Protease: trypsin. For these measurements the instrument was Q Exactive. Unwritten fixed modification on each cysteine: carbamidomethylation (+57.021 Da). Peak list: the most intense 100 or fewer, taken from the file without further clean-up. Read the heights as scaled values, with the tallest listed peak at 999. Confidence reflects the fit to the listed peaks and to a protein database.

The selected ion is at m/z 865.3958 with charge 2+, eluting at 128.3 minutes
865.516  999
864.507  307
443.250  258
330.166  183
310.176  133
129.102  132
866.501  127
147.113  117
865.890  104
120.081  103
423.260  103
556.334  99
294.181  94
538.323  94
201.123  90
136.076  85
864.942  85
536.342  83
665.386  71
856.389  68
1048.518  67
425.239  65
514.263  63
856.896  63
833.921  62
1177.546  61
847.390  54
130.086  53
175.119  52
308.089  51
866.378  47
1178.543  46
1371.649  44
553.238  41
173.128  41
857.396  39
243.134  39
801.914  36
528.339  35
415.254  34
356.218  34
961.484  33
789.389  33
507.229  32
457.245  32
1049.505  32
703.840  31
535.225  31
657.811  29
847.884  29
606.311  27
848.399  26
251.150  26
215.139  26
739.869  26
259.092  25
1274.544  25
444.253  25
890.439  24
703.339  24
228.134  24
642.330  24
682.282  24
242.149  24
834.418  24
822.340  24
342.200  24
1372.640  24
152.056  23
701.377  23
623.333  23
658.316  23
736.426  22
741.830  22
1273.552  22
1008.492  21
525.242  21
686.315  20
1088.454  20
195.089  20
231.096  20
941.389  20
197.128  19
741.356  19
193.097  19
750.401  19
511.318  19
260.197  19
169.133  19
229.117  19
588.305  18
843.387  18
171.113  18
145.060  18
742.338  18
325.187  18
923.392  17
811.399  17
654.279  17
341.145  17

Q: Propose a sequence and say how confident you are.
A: ETQGHESATFQGYFK 99%

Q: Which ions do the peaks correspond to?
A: immonium F (120.081), y1-18 (129.102), y1-17 (130.086), immonium Y (136.076), y1 (147.113), b2 (231.096), y2 (294.181), b3-18 (341.145), y3 (457.245), y4 (514.263), a5 (525.242), b5-18 (535.225), b5 (553.238), y5 (642.330), y11^2 (657.811), y11^2+i (658.316), b6 (682.282), y12^2 (686.315), y13-18^2 (741.356), y13-17^2 (741.830), y13-17^2+i (742.338), y6 (789.389), b8-18 (822.340), p-18^2 (856.389), p-18^2+i (856.896), p-18^2+2i (857.396), y7 (890.439), b9-18 (923.392), b9 (941.389), y8 (961.484), y9 (1048.518), b10 (1088.454), y10 (1177.546), y10+i (1178.543), b12 (1273.552), b12+i (1274.544), y12 (1371.649)

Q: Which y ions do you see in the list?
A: y1, y2, y3, y4, y5, y6, y7, y8, y9, y10, y11 and y12.

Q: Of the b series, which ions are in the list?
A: b2, b5, b6, b9, b10 and b12.